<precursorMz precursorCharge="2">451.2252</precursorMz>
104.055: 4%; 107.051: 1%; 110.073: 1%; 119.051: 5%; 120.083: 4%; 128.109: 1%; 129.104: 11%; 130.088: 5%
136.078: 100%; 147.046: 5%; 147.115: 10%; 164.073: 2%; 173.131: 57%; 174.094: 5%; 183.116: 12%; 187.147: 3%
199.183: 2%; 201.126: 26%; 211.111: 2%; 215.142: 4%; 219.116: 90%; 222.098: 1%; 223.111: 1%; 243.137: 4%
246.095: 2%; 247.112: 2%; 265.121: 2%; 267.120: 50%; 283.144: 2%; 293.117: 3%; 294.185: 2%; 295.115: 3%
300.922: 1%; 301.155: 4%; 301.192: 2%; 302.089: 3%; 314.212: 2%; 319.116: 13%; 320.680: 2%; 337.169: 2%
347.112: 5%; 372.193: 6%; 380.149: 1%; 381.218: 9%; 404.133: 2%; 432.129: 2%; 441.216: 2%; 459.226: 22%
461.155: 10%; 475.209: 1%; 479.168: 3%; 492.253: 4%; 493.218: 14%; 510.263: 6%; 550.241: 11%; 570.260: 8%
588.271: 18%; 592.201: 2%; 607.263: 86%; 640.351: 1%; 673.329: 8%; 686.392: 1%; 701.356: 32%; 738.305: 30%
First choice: EVYESFK
ID confidence: near certain
Modifications: none; Molecular formula: C42H60N8O14; Calculated monoisotopic mass: 900.4229 Da; Precursor mass error: +14.3 ppm; Matched intensity: 26%; Bond coverage: 5 of 6; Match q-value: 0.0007; Precursor neutral mass: 900.436 Da; Order not shown by the fragments: E1-V2
Assigned peaks:
104.055: 4% ?; 107.051: 1% ?; 110.073: 1% ?; 119.051: 5% ?; 120.083: 4% imm(F); 128.109: 1% ?; 129.104: 11% y1-H2O; 130.088: 5% y1-NH3
136.078: 100% imm(Y); 147.046: 5% ?; 147.115: 10% y1; 164.073: 2% ?; 173.131: 57% ?; 174.094: 5% ?; 183.116: 12% ?; 187.147: 3% ?
199.183: 2% ?; 201.126: 26% a2; 211.111: 2% b2-H2O; 215.142: 4% ?; 219.116: 90% ?; 222.098: 1% ?; 223.111: 1% ?; 243.137: 4% ?
246.095: 2% ?; 247.112: 2% ?; 265.121: 2% ?; 267.120: 50% ?; 283.144: 2% ?; 293.117: 3% ?; 294.185: 2% y2; 295.115: 3% ?
300.922: 1% ?; 301.155: 4% ?; 301.192: 2% ?; 302.089: 3% ?; 314.212: 2% ?; 319.116: 13% ?; 320.680: 2% ?; 337.169: 2% y5 2+
347.112: 5% ?; 372.193: 6% ?; 380.149: 1% int YES; 381.218: 9% y3; 404.133: 2% ?; 432.129: 2% ?; 441.216: 2% ?; 459.226: 22% ?
461.155: 10% ?; 475.209: 1% ?; 479.168: 3% ?; 492.253: 4% y4-H2O; 493.218: 14% ?; 510.263: 6% y4; 550.241: 11% ?; 570.260: 8% ?
588.271: 18% ?; 592.201: 2% ?; 607.263: 86% ?; 640.351: 1% ?; 673.329: 8% y5; 686.392: 1% ?; 701.356: 32% ?; 738.305: 30% ?

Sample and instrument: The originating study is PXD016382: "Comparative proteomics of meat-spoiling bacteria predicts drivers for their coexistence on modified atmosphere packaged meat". Sample details: material: bacterial cells; medium: meat simulation medium; time: exponential growth phase. Cleavage enzyme: trypsin. MS instrument: Q Exactive HF-X | fragmentation: HCD.